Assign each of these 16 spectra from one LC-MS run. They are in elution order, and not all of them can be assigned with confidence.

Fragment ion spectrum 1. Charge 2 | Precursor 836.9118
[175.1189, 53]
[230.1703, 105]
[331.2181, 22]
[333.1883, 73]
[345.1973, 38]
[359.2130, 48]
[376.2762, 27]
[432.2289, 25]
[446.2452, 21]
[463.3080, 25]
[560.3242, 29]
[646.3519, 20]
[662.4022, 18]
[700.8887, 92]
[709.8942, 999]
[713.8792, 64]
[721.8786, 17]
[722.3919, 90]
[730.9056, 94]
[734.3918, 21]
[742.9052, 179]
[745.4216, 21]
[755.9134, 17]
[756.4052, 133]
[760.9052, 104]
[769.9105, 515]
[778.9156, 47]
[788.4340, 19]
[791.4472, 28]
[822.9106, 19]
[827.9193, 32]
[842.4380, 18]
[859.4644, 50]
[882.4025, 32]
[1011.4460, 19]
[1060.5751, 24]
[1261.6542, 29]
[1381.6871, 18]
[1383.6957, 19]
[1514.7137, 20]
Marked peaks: {"y1 +K[+229.1629]": 376.2762, "y2 +S": 463.3080, "y4 +AQ": 662.4022, "y5 +E": 791.4472, "b1 +[+229.1629]-D": 345.1973, "precursor-H2O 2+": 827.9193, "cleaved tag": 230.1703}
Ranking:
  [+229.1629]-DCYVGDEAQSK[+229.1629] | 75%

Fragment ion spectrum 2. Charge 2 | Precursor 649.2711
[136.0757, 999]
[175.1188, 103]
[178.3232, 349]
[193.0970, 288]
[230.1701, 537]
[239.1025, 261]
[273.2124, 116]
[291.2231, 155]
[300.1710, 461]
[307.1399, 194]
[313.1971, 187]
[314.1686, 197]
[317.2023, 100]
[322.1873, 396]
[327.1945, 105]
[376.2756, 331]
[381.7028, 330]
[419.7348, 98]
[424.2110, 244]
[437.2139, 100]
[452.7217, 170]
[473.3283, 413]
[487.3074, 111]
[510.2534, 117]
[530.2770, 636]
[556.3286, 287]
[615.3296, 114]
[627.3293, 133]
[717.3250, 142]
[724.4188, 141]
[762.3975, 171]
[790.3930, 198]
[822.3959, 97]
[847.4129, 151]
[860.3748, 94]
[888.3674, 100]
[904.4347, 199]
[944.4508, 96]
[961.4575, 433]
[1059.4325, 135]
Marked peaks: {"y2 +YG": 239.1025, "b1 +[+229.1629]-S": 317.2023, "b6": 888.3674, "b9 +GGG": 1059.4325, "b4-H3PO4": 530.2770, "b5-H3PO4": 627.3293, "b6-H3PO4": 790.3930, "b7-H3PO4": 847.4129, "b8-H3PO4": 904.4347, "b9-H3PO4": 961.4575, "a6": 860.3748, "imm Y": 136.0757, "cleaved tag": 230.1701}
Ranking:
  [+229.1629]-SSGS[+79.9663]PYGGGYG | 95%
  [+229.1629]-SS[+79.9663]GSPYGGGYG | 5%
Same sequence; the site is what is uncertain.

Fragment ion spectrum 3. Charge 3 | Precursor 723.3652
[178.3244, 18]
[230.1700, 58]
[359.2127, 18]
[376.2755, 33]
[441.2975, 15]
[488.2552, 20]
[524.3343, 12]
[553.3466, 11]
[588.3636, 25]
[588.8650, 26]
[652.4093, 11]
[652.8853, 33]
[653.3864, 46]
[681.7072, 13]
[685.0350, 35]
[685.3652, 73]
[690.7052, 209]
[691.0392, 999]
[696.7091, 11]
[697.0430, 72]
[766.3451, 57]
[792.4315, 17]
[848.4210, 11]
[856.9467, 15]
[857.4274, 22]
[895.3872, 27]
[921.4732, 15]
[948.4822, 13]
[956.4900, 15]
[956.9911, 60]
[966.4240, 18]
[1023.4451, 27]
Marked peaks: {"y1 +K[+229.1629]": 376.2755, "y5 2+": 441.2975, "y3-NH3": 652.4093, "y7-H3PO4 2+": 524.3343, "y9-H3PO4 2+": 588.3636, "y10-H3PO4 2+": 652.8853, "cleaved tag": 230.1700, "y9-H3PO4 2+ M+1": 588.8650, "y10-H3PO4 2+ M+1": 653.3864}
Ranking:
  [+229.1629]-QEYDEAGPS[+79.9663]IVHRK[+229.1629] at M+1 | 30%
  [+229.1629]-Q[+0.9840]EY[+79.9663]DEAGPSIVHRK[+229.1629] | 25%

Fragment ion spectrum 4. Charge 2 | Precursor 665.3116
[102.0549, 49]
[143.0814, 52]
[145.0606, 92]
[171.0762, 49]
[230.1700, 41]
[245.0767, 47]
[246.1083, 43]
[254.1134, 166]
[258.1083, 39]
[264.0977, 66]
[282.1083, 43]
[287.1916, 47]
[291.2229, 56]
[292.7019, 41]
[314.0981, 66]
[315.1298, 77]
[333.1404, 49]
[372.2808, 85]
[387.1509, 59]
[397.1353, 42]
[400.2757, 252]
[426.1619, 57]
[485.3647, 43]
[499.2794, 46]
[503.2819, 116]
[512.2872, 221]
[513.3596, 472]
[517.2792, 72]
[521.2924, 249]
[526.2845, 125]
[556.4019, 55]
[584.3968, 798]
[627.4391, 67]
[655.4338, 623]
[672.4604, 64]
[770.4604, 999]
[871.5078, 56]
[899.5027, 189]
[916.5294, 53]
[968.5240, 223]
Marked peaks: {"b1 +[+229.1629]-G": 287.1916, "b2 +I": 400.2757, "b3 +L": 513.3596, "b4 +A": 584.3968, "b5 +A": 655.4338, "b6 +D": 770.4604, "b7 +E": 899.5027, "y2-H2O": 145.0606, "y3-H2O": 246.1083, "y4-H3PO4": 333.1404, "b8-H3PO4": 968.5240, "a2": 372.2808, "a3": 485.3647, "a4": 556.4019, "a5": 627.4391, "a7": 871.5078, "int AA": 143.0814, "int DE": 245.0767, "int AAD": 258.1083, "int AADE": 387.1509, "imm E": 102.0549, "cleaved tag": 230.1700}
Ranking:
  [+229.1629]-GILAADES[+79.9663]TGS | 55%
  [+229.1629]-GILAADESTGS[+79.9663] | 25%
  [+229.1629]-GILAADEST[+79.9663]GS | 20%
Same sequence; the site is what is uncertain.

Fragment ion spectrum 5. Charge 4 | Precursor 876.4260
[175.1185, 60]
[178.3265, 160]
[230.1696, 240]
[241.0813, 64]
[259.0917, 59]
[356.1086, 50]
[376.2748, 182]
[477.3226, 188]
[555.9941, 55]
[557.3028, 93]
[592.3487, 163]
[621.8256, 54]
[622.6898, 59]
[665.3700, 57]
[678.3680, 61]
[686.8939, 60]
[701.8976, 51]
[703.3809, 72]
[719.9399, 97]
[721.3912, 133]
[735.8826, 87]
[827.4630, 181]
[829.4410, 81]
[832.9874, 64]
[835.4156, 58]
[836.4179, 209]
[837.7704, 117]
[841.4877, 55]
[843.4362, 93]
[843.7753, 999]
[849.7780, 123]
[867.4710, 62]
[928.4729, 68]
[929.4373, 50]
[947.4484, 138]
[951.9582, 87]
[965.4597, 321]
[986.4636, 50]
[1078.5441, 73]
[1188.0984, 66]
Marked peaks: {"y1 +K[+229.1629]": 376.2748, "y2 +T": 477.3226, "y3 +D": 592.3487, "y4 +E": 721.3912, "y5 +D": 836.4179, "y6 +E": 965.4597, "y7 +I": 1078.5441, "b7 2+": 621.8256, "b8 2+ +L": 678.3680, "y4-H2O": 703.3809, "y6-H2O": 947.4484, "cleaved tag": 230.1696}
Ranking:
  [+229.1629]-K[+229.1629]SSS[+79.9663]SVQLMESSESTNTTIEDEDTK[+229.1629] at M+2 | 25%
  [+229.1629]-K[+229.1629]SSSS[+79.9663]VQLMESSESTNTTIEDEDTK[+229.1629] at M+2 | 25%
  [+229.1629]-K[+229.1629]SS[+79.9663]SSVQLMESSESTNTTIEDEDTK[+229.1629] at M+2 | 15%
  [+229.1629]-K[+229.1629]S[+79.9663]SSSVQLMESSESTNTTIEDEDTK[+229.1629] at M+2 | 15%
Same sequence; the site is what is uncertain.

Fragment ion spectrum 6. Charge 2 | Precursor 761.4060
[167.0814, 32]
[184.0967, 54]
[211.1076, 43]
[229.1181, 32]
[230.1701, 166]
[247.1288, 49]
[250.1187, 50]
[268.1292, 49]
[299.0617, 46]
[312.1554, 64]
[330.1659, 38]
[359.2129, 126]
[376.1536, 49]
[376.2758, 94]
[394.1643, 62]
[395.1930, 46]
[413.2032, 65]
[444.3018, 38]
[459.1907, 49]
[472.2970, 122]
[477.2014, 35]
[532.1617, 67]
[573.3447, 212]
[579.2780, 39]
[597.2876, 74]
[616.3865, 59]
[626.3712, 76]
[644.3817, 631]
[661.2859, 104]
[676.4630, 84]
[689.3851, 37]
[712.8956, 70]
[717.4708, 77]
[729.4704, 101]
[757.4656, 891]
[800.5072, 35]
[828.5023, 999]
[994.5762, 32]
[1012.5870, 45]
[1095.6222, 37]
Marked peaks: {"b1 +[+229.1629]-E": 359.2129, "b2 +I": 472.2970, "b3 +T": 573.3447, "b4 +A": 644.3817, "b5 +L": 757.4656, "b6 +A": 828.5023, "b8 +PS": 1012.5870, "b4-H2O": 626.3712, "b8-H2O": 994.5762, "b9-H2O": 1095.6222, "a2": 444.3018, "a4": 616.3865, "a5": 729.4704, "a6": 800.5072, "cleaved tag": 230.1701}
Ranking:
  [+229.1629]-EITALAPSTM[+15.9949]EI at M+1 | 99%

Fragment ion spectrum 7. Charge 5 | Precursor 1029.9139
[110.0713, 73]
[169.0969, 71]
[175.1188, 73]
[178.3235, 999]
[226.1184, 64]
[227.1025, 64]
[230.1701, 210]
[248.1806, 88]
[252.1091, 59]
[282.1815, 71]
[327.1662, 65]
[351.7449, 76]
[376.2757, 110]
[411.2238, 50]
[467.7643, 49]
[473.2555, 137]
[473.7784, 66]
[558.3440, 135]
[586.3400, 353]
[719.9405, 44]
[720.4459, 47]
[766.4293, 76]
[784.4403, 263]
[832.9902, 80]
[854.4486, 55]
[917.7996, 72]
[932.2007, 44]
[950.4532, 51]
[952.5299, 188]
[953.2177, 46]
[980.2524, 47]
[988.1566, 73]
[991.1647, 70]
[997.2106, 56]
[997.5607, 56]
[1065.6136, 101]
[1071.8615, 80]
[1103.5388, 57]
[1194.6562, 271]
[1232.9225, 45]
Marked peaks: {"y1 +R": 175.1188, "y4 2+ +VK[+229.1629]A": 351.7449, "y6 2+ +ED": 473.7784, "b2 +[+229.1629]-EN": 473.2555, "b3 +I": 586.3400, "b5 +PT": 784.4403, "b7 +PA": 952.5299, "b8 +L": 1065.6136, "b9 +E": 1194.6562, "b5-H2O": 766.4293, "a3": 558.3440, "int PAL": 282.1815, "int PQT": 327.1662, "int PALE": 411.2238, "imm H": 110.0713, "cleaved tag": 230.1701}
Ranking:
  [+229.1629]-ENIPTPALEPQTTVIHNPDGNK[+229.1629]ESTES[+79.9663]SNTTIEDEDVK[+229.1629]AR at M+1 | 10%
  [+229.1629]-ENIPTPALEPQTTVIHNPDGNK[+229.1629]ESTESS[+79.9663]NTTIEDEDVK[+229.1629]AR at M+1 | 10%
  [+229.1629]-ENIPTPALEPQTTVIHNPDGNK[+229.1629]ES[+79.9663]TESSNTTIEDEDVK[+229.1629]AR at M+1 | 10%
  [+229.1629]-ENIPTPALEPQTTVIHNPDGNK[+229.1629]ESTESSNTT[+79.9663]IEDEDVK[+229.1629]AR at M+1 | 5%
Same sequence; the site is what is uncertain.

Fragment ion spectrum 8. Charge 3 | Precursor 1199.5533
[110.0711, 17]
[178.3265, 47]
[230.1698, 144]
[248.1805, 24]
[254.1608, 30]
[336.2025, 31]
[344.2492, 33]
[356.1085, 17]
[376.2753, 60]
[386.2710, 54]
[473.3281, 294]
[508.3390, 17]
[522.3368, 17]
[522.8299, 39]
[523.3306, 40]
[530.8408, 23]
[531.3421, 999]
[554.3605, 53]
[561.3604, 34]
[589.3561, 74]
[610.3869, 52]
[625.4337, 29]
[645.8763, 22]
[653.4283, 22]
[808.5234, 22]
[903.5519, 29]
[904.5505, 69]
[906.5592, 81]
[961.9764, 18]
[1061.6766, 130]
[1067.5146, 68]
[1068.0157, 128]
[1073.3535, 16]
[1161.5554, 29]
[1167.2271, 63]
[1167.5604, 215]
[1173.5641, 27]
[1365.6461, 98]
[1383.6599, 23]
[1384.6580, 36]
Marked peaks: {"y1 +K[+229.1629]": 376.2753, "y2 +P": 473.3281, "y3 +H": 610.3869, "y5 +VV": 808.5234, "y7 +PR": 1061.6766, "y7 2+": 531.3421, "y9 2+ +ND": 645.8763, "y16 2+": 1067.5146, "b1 +[+229.1629]-R": 386.2710, "y7-NH3 2+": 522.8299, "b3-H3PO4": 554.3605, "b4-H3PO4": 653.4283, "b10-H3PO4": 1365.6461, "int PR": 254.1608, "int VVH": 336.2025, "int PRVVH": 589.3561, "imm H": 110.0711, "cleaved tag": 230.1698, "y7-NH3 2+ M+1": 523.3306, "y16 2+ M+1": 1068.0157}
Ranking:
  [+229.1629]-RVS[+79.9663]VC[+45.9877]AETFN[+0.9840]PDEEEEDNDPRVVHPK[+229.1629] | 80%
  [+229.1629]-RVS[+79.9663]VC[+45.9877]AETFNPDEEEEDNDPRVVHPK[+229.1629] at M+1 | 5%
Either deamidation, or the instrument picked a heavier isotope.

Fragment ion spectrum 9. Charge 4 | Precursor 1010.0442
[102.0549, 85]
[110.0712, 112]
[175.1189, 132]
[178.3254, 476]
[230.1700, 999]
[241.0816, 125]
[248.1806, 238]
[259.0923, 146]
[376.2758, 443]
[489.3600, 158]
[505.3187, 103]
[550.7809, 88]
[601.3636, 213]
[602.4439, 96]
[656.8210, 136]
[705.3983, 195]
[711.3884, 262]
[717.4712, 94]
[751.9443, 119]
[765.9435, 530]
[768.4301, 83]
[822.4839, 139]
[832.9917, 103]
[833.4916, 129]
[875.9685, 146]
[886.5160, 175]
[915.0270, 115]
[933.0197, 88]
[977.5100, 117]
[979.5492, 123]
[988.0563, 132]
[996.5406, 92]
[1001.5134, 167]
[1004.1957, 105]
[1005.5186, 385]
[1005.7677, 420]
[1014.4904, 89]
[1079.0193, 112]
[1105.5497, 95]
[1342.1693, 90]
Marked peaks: {"y1 +K[+229.1629]": 376.2758, "y2 +L": 489.3600, "y3 +L": 602.4439, "y4 +D": 717.4712, "b7 2+": 550.7809, "b9 2+ +PD": 656.8210, "imm E": 102.0549, "cleaved tag": 230.1700}
Ranking:
  [+229.1629]-QREEQAEPDGTEVADK[+229.1629]ATYLQNLNSADLLK[+229.1629] at M+3 | 50%

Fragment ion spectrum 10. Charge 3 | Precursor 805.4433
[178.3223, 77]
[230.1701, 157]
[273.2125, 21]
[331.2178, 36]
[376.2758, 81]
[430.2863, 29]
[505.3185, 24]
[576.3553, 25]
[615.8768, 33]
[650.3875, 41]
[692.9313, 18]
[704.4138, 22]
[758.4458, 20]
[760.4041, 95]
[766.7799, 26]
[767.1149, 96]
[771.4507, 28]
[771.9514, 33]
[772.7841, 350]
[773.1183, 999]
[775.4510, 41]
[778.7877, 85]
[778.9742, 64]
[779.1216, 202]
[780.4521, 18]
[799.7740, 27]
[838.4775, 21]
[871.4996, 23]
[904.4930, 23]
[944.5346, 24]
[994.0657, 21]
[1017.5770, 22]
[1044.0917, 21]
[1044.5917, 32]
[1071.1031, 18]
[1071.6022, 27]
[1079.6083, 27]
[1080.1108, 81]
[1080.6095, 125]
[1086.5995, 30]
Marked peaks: {"y1 +K[+229.1629]": 376.2758, "y2 +E": 505.3185, "y3 +A": 576.3553, "y4 +Q": 704.4138, "y5 +A": 775.4510, "y6 +E": 904.4930, "y7 +L": 1017.5770, "b1 +[+229.1629]-T": 331.2178, "b2 +V": 430.2863, "b5 +TNN[+0.9840]": 760.4041, "b7 2+ +LK[+229.1629]": 615.8768, "y8-H3PO4": 1086.5995, "y10-H3PO4 2+": 778.9742, "b8-H3PO4 2+": 650.3875, "b10-H3PO4 2+": 771.4507, "precursor-H3PO4 3+": 772.7841, "precursor-NH3 3+": 799.7740, "cleaved tag": 230.1701, "b10-H3PO4 2+ M+1": 771.9514}
Ranking:
  [+229.1629]-TVTNN[+0.9840]LK[+229.1629]S[+79.9663]LEAQAEK[+229.1629] | 75%
  [+229.1629]-TVTN[+0.9840]NLK[+229.1629]S[+79.9663]LEAQAEK[+229.1629] | 15%

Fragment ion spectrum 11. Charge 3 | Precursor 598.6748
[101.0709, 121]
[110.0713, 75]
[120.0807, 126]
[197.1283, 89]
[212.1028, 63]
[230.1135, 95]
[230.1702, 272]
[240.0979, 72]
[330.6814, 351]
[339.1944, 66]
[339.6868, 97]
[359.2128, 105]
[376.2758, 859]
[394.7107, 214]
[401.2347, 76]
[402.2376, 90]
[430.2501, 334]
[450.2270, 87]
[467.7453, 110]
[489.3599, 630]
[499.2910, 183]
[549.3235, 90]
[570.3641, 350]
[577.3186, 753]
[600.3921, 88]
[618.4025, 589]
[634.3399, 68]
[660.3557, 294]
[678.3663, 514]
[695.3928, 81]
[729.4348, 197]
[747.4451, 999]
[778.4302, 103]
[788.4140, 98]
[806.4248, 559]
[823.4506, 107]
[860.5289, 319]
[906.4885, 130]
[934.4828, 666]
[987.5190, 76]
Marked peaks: {"y1 +K[+229.1629]": 376.2758, "y2 +L": 489.3599, "y3 +E": 618.4025, "y4 +E": 747.4451, "y5 +I": 860.5289, "b1 +[+229.1629]-Q[+0.9840]": 359.2128, "b2 +A": 430.2501, "b3 +F": 577.3186, "b4 +T": 678.3663, "b5 +Q": 806.4248, "b6 +Q": 934.4828, "y3-H2O": 600.3921, "y4-H2O": 729.4348, "b4-H2O": 660.3557, "b5-H2O": 788.4140, "a3": 549.3235, "a5": 778.4302, "a6": 906.4885, "int TQ-H2O": 212.1028, "int TQ": 230.1135, "imm Q": 101.0709, "imm F": 120.0807, "cleaved tag": 230.1702}
Ranking:
  [+229.1629]-Q[+0.9840]AFTQQIEELK[+229.1629] | 99%

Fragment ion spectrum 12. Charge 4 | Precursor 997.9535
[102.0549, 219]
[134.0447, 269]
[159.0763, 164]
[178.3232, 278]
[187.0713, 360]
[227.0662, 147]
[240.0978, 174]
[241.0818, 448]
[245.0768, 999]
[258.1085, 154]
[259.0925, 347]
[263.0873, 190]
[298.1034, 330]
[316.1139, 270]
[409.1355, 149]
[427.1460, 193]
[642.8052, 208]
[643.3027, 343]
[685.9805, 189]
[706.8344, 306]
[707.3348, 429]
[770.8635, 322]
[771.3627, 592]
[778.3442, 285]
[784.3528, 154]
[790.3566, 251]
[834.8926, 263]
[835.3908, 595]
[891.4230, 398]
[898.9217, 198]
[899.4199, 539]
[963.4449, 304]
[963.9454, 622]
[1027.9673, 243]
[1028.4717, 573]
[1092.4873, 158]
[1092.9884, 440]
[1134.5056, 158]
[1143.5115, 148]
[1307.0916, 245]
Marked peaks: {"y1 +D": 134.0447, "y2 +E": 263.0873, "b5": 778.3442, "b6 +L": 891.4230, "b9 2+ +HQQ": 642.8052, "b10 2+ +Q": 706.8344, "b11 2+ +Q": 770.8635, "b12 2+ +Q": 834.8926, "b13 2+ +Q": 898.9217, "b14 2+ +Q[+0.9840]": 963.4449, "b15 2+ +E": 1027.9673, "b16 2+ +E": 1092.4873, "y2-H2O": 245.0768, "b17-NH3 2+": 1134.5056, "int GEE-H2O": 298.1034, "int GEE": 316.1139, "imm E": 102.0549, "b10 2+ M+1": 707.3348, "b11 2+ M+1": 771.3627, "b14 2+ M+1": 963.9454, "b15 2+ M+1": 1028.4717}
Ranking:
  [+229.1629]-AAC[+45.9877]EQLHQQQQQQQ[+0.9840]EETTAATLLLQGEEEGEED | 30%
  [+229.1629]-AAC[+45.9877]EQLHQQQQQQ[+0.9840]QEETTAATLLLQGEEEGEED | 25%
  [+229.1629]-AAC[+45.9877]EQLHQQQQQ[+0.9840]QQEETTAATLLLQGEEEGEED | 15%
  [+229.1629]-AAC[+45.9877]EQLHQQQQ[+0.9840]QQQEETTAATLLLQGEEEGEED | 10%
Same sequence; the site is what is uncertain.

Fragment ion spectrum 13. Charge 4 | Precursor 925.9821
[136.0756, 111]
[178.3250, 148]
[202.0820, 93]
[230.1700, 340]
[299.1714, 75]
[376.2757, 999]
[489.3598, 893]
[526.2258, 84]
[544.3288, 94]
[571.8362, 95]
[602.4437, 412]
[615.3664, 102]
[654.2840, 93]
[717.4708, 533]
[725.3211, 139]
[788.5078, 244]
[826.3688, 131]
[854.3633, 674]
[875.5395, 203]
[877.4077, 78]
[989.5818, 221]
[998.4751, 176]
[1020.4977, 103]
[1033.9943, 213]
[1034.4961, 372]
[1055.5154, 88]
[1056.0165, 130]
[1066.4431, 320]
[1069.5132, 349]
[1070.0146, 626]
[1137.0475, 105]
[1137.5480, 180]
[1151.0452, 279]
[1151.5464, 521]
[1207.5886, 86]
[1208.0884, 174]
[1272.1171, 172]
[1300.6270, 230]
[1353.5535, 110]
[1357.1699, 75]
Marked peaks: {"y1 +K[+229.1629]": 376.2757, "y2 +L": 489.3598, "y3 +L": 602.4437, "y4 +D": 717.4708, "y5 +A": 788.5078, "y6 +S": 875.5395, "y7 +N": 989.5818, "b3 +[+229.1629]-E[+37.9559]EQ": 654.2840, "b4 +A": 725.3211, "b5 +E": 854.3633, "b7 +PD": 1066.4431, "b10 +GTE": 1353.5535, "b14 2+": 998.4751, "b15 2+ +A": 1033.9943, "b16 2+ +A": 1069.5132, "b17 2+ +Y": 1151.0452, "b18 2+ +L": 1207.5886, "y9-NH3 2+": 571.8362, "int NS": 202.0820, "int LQG": 299.1714, "int ADK[+229.1629]": 544.3288, "int ADK[+229.1629]A": 615.3664, "imm Y": 136.0756, "cleaved tag": 230.1700, "b15 2+ M+1": 1034.4961, "b16 2+ M+1": 1070.0146, "b17 2+ M+1": 1151.5464, "b18 2+ M+1": 1208.0884}
Ranking:
  [+229.1629]-EEQAEPDGTEVADK[+229.1629]AAYLQGLNSADLLK[+229.1629], carrying a potassium ion in place of a proton (+37.956 Da) at an undetermined site | 90%

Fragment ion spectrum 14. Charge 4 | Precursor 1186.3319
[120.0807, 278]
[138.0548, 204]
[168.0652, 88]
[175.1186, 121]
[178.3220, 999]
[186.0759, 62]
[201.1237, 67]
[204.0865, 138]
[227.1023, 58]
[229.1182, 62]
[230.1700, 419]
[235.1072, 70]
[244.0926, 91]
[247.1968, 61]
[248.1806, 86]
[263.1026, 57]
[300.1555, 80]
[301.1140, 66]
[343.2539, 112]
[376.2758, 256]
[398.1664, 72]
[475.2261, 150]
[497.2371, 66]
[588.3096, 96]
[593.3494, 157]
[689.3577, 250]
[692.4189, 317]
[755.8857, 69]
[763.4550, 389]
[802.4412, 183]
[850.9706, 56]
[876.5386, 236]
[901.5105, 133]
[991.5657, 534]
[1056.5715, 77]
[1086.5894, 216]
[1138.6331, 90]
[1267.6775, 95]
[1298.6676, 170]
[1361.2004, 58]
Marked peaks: {"y1 +R": 175.1186, "y4 +GNE": 475.2261, "y5 +I": 588.3096, "y6 +T": 689.3577, "y7 +I": 802.4412, "y8 +V": 901.5105, "y10 +GQ": 1086.5894, "y12 +PD": 1298.6676, "y21 2+": 1267.6775, "b1 +[+229.1629]-L": 343.2539, "int ALD": 300.1555, "int DGQ": 301.1140, "int PDGQ": 398.1664, "int PDGQV": 497.2371, "imm F": 120.0807, "cleaved tag": 230.1700}
Ranking:
  [+229.1629]-LC[+45.9877]YVALDFEQEMATAASSSSLEK[+229.1629]GYELPDGQVITIGNER at M+3 | 65%
  [+229.1629]-LC[+45.9877]YVALDFEQ[+0.9840]EMATAASSSSLEK[+229.1629]GYELPDGQVITIGNER at M+2 | 20%
Either deamidation, or the instrument picked a heavier isotope.

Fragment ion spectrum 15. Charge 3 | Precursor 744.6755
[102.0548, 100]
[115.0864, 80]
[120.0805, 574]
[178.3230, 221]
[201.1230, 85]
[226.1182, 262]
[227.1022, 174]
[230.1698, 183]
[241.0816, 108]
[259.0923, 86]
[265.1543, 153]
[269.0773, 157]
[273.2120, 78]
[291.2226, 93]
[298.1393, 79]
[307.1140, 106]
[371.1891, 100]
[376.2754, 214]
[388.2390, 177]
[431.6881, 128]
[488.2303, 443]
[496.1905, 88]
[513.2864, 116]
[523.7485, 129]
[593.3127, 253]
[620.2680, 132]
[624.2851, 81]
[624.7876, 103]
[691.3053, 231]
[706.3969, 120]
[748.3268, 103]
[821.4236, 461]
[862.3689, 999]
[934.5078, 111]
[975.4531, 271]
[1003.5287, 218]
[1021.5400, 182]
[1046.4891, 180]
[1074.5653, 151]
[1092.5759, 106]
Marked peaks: {"y2 +FV": 265.1543, "b2 +[+229.1629]-Y[+79.9663]F": 620.2680, "b3 +A": 691.3053, "b4 +G": 748.3268, "b5 +N": 862.3689, "b6 +L": 975.4531, "b7 +A": 1046.4891, "imm F": 120.0805, "cleaved tag": 230.1698}
Ranking:
  [+229.1629]-Y[+79.9663]FAGNLASGGAAGATSLC[+45.9877]FV | 90%

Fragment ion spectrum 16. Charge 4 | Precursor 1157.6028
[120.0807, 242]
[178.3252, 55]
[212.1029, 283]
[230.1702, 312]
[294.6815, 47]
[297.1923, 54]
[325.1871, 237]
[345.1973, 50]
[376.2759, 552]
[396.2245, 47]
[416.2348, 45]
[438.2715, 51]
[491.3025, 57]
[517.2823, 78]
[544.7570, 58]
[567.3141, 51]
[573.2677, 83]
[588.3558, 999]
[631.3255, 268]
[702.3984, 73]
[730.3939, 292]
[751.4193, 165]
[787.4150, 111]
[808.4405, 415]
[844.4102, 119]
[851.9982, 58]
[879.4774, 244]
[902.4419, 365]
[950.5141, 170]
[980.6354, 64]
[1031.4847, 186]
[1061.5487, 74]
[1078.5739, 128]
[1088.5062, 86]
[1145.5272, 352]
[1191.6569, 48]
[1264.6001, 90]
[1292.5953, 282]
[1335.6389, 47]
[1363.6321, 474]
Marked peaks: {"y1 +K[+229.1629]": 376.2759, "y2 +D": 491.3025, "y3 +P": 588.3558, "y3 2+": 294.6815, "y4 +Y": 751.4193, "y5 +G": 808.4405, "y6 +A": 879.4774, "y7 +A": 950.5141, "y8 +Q": 1078.5739, "y9 +I": 1191.6569, "b1 +[+229.1629]-D": 345.1973, "b2 +A": 416.2348, "b3 +T": 517.2823, "b4 +N": 631.3255, "b5 +V": 730.3939, "b6 +G": 787.4150, "b7 +D": 902.4419, "b8 +E": 1031.4847, "b9 +G": 1088.5062, "b10 +G": 1145.5272, "b11 +F": 1292.5953, "b12 +A": 1363.6321, "y8-NH3": 1061.5487, "y12-H3PO4 2+": 851.9982, "a5": 702.3984, "a11": 1264.6001, "a12": 1335.6389, "int PN": 212.1029, "int PNI": 325.1871, "int APNI": 396.2245, "int PNIL": 438.2715, "int PNILE": 567.3141, "imm F": 120.0807, "cleaved tag": 230.1702}
Ranking:
  [+229.1629]-DATNVGDEGGFAPNILENNEALELLK[+229.1629]T[+79.9663]AIQAAGYPDK[+229.1629] at M+1 | 80%
  [+229.1629]-DATNVGDEGGFAPNILEN[+0.9840]NEALELLK[+229.1629]T[+79.9663]AIQAAGYPDK[+229.1629] | 10%
  [+229.1629]-DATNVGDEGGFAPNILENN[+0.9840]EALELLK[+229.1629]T[+79.9663]AIQAAGYPDK[+229.1629] | 10%
Either deamidation, or the instrument picked a heavier isotope.

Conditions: The origin of the sample is Mus musculus. The sample: strain: C57BL/6J; material: quadriceps muscle; extract: TiO2 phosphopeptide enrichment (acetyl-lysine flow-through); sex: male; mixed groups: young, aged, aged + Corylin, pooled reference. Protein digestion was performed with trypsin. Acquisition instrument: Orbitrap Fusion Lumos.